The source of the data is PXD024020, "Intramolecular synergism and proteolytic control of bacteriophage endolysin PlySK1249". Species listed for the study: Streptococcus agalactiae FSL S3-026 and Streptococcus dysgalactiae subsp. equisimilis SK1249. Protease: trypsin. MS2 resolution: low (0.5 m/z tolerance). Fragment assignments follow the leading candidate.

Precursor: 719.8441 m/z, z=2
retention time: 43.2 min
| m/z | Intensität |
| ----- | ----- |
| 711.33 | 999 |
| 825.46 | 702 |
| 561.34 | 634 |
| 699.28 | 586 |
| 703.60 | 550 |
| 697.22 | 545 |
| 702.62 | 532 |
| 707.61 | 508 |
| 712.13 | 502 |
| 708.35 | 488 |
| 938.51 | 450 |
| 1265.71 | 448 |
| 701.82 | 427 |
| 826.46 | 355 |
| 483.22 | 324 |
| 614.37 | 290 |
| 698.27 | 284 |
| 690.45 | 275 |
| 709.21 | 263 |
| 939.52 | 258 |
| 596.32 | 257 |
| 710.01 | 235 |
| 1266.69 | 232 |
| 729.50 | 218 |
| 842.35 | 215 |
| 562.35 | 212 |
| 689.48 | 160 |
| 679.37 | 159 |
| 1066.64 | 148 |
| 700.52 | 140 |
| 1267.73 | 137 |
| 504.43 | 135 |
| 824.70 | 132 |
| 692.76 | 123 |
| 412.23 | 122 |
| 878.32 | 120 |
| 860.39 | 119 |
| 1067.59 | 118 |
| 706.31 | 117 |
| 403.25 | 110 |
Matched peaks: 825.46: y7 | 561.34: y5 | 938.51: y8 | 826.46: y7 M+1 | 483.22: b6-H2O | 614.37: b7 | 939.52: y8 M+1 | 596.32: b7-H2O | 562.35: y5 M+1 | 1066.64: y10 | 504.43: y4 | 412.23: b5-H2O | 878.32: b9 | 860.39: b9-H2O | 1067.59: y10 M+1 | 706.31: y6-H2O | 403.25: y3
Candidate sequences:
- EGADGALTYGTVER (prob. 90%)
Modifications: none | Elemental formula: C60H95N17O24 | Share of listed intensity explained: 35% | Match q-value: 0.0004